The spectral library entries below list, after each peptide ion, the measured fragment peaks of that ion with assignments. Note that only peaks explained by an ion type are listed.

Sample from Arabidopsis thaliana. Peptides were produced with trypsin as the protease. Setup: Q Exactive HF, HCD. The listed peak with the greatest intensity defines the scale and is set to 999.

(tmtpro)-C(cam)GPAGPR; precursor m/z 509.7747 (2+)
112.09	370	immonium R-NH3
158.09	370	y1-NH3+
175.12	999	y1+
255.15	954	y2-NH3+
272.17	326	y2+
305.21	296	whole tag
312.17	835	y3-NH3+
329.19	280	y3+
437.25	236	a1+
465.25	350	b1+
480.26	275	y5-NH3+
494.27	179	a2+
497.28	299	y5+
522.27	996	b2+
537.28	432	y6-NH3+
554.31	456	y6+
662.36	489	a4+
690.36	532	b4+
747.38	589	b5+
Confidence: firm, 99%

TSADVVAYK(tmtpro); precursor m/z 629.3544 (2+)
136.08	166	immonium Y
159.08	95	internal SA
161.09	156	a2+
171.08	246	b2-H2O+
187.11	101	internal DV-CO
189.09	373	b2+
215.10	114	internal DV
242.11	203	b3-H2O+
274.10	308	internal SAD
286.14	122	internal ADV
305.21	266	whole tag
357.14	152	b4-H2O+
375.15	605	b4+
446.22	145	a5+
451.32	999	y1+
456.21	136	b5-H2O+
474.22	130	b5+
614.38	627	y2+
685.42	755	y3+
784.49	367	y4+
Confidence: firm, 99%

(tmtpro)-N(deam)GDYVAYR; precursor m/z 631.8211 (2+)
112.09	137	immonium R-NH3
136.08	568	immonium Y
158.09	225	y1-NH3+
175.12	999	y1+
305.21	257	whole tag
321.16	154	y2-NH3+
392.19	110	y3-NH3+
420.24	322	b1+
592.29	285	b3+
671.35	902	y5+
755.35	281	b4+
843.40	923	y7+
854.42	114	b5+
925.46	104	b6+
Confidence: firm, 99%